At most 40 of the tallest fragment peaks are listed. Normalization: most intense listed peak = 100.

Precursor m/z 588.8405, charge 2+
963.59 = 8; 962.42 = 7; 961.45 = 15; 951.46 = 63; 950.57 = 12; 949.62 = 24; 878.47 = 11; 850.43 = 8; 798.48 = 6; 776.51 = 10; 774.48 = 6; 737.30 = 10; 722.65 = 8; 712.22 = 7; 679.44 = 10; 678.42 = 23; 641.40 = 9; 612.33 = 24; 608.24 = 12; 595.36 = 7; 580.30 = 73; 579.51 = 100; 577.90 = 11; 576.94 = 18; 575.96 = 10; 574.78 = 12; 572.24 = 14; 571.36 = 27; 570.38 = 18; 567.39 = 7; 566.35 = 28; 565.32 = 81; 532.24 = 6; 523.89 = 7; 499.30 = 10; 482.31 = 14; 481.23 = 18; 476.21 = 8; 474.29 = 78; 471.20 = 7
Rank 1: NIASLIPPHSK - near certain, 99%
Mods: none
Formula: C53H89N15O15
Monoisotopic mass: 1175.6663 Da
Share of listed intensity explained: 43%
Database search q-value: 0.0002
Order taken from the database: N1-I2, S4-L5, P7-K11
Assigned peaks:
- b5-18, 481.23
- b5, 499.30
- y5, 565.32
- y5 M+1, 566.35
- p-18^2+, 579.51
- b6-17, 595.36
- b6, 612.33
- y6, 678.42
- y6 M+1, 679.44
- y7-17, 774.48
- y8, 878.47
- y9, 949.62
- y9 M+1, 950.57

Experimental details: organism=Ceratopteris richardii. The sample: run type: fraction series; material: frond extract; extract: native extract, size exclusion chromatography. Cleaved with trypsin. For these measurements the instrument was Orbitrap Fusion. Fragment m/z values are accurate only to about 0.5.